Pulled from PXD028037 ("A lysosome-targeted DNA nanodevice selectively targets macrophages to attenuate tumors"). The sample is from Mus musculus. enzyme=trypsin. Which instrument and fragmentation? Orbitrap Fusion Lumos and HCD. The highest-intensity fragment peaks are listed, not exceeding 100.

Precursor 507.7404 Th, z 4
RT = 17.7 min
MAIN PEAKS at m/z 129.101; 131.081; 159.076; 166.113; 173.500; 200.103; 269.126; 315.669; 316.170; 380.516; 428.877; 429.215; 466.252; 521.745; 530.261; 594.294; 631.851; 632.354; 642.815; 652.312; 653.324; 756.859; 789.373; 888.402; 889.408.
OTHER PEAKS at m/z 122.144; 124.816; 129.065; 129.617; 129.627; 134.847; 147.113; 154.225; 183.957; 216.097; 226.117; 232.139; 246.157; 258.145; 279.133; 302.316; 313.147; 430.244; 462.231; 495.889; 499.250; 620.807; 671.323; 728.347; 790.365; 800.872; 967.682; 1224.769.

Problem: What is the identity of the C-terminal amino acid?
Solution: Arginine, written R.

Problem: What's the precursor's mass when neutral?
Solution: 2026.932 Da. Working: subtract the proton mass 1.00728 from the m/z, then multiply by 4.

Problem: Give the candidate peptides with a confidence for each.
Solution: SAGAAASGGGGPQAQAHGEPHGR
How sure: high

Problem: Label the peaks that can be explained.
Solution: 232.139 (y2); 466.252 (y4); 652.312 (y6); 789.373 (y7); 530.261 (y10^2); 594.294 (y11^2); 642.815 (y12^2); 428.877 (y12^3); 671.323 (y13^2); 728.347 (y15^2); 756.859 (y16^2); 159.076 (b2); 216.097 (b3); 429.215 (b6); 521.745 (y10-17^2); 269.126 (b4-18); 131.081 (a2); 129.065 (internal-AG); 200.103 (internal-QA); 226.117 (internal-PQ)

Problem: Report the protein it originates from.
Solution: 7SK snRNA methylphosphate capping enzyme (Mepce, Q8K3A9), residues 57 to 79.

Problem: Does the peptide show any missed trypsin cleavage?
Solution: No.